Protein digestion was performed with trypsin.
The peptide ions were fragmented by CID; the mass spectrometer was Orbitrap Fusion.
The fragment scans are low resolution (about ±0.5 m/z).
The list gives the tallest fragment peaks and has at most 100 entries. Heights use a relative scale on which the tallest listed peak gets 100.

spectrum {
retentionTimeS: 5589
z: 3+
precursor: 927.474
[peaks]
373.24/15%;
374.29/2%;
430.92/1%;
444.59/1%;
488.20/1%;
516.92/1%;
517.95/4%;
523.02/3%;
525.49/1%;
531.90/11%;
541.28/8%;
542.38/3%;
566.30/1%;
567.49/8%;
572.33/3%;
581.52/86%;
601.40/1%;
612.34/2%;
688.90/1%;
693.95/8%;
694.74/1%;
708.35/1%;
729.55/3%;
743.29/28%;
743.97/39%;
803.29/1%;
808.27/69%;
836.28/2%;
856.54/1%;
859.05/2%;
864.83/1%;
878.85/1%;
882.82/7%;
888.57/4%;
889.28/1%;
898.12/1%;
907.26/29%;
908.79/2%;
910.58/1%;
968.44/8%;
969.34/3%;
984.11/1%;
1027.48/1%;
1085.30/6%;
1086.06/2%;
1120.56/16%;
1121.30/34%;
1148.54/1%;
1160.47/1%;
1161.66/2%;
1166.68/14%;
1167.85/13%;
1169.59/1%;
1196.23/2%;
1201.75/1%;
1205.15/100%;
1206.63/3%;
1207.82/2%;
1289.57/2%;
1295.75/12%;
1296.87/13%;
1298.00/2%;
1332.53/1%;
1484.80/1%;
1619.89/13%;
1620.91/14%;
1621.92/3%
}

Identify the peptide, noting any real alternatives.
[TMT6plex]-RQPGGYSSVPQVEPTPGSDAPAPSAV (very strong)

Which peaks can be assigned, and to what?
y4: 373.24
y4+i: 374.29
b8(2+): 531.90
y6: 541.28
y6+i: 542.38
b9(2+): 581.52
b11(2+): 693.95
b12(2+): 743.29
b13(2+): 808.27
b6: 888.57
b15(2+): 907.26
y11: 968.44
y11+i: 969.34
b19(2+): 1085.30
b20(2+): 1120.56
y13: 1166.68
y14: 1295.75
b24(2+): 1296.87
y17: 1619.89
y17+i: 1620.91

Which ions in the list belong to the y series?
y4, y6, y11, y13, y14 and y17.

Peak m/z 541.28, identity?
mz=541.28; ion=y6; description=the last 6 residues (PAPSAV), charge 1+

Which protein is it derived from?
Maltase (PAPYR_2976, A0ABQ8UVG1), residues 901 to 926.

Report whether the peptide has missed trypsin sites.
1, located after R1.